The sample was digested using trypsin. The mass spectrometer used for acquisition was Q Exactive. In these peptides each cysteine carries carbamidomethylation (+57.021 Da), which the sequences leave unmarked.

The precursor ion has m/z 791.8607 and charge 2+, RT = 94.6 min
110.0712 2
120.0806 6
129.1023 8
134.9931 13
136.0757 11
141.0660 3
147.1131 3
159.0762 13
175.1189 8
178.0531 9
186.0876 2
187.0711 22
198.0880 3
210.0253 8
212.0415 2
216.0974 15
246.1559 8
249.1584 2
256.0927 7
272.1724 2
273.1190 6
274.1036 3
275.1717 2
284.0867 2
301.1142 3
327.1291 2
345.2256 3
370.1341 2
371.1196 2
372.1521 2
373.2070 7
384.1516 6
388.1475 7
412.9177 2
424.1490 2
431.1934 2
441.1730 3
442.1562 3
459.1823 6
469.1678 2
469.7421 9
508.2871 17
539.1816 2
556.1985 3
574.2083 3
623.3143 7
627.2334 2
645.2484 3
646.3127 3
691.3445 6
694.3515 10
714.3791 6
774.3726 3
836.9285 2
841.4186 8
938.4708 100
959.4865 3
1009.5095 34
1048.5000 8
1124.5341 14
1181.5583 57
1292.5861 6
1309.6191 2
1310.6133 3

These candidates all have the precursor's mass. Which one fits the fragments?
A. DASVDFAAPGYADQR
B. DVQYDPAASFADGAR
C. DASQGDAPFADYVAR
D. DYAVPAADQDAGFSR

C fits best.

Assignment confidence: almost certain
Fragment ions: 175.1189 [y1], 246.1559 [y2], 345.2256 [y3], 508.2871 [y4], 623.3143 [y5], 694.3515 [y6], 841.4186 [y7], 938.4708 [y8], 469.7421 [y8(2+)], 1009.5095 [y9], 1124.5341 [y10], 1181.5583 [y11], 1309.6191 [y12], 187.0711 [b2], 274.1036 [b3], 459.1823 [b5], 574.2083 [b6], 645.2484 [b7], 1292.5861 [y12-17], 646.3127 [y12-18(2+)], 256.0927 [b3-18], 384.1516 [b4-18], 441.1730 [b5-18], 442.1562 [b5-17], 556.1985 [b6-18], 627.2334 [b7-18], 159.0762 [a2], 186.0876 [internal QG], 198.0880 [internal SQ-18], 216.0974 [internal SQ], 273.1190 [internal SQG], 301.1142 [internal QGD], 372.1521 [internal QGDA], 388.1475 [internal SQGD], 431.1934 [internal DAPF], 120.0806 [Imm-F], 136.0757 [Imm-Y], 1310.6133 [y12+i]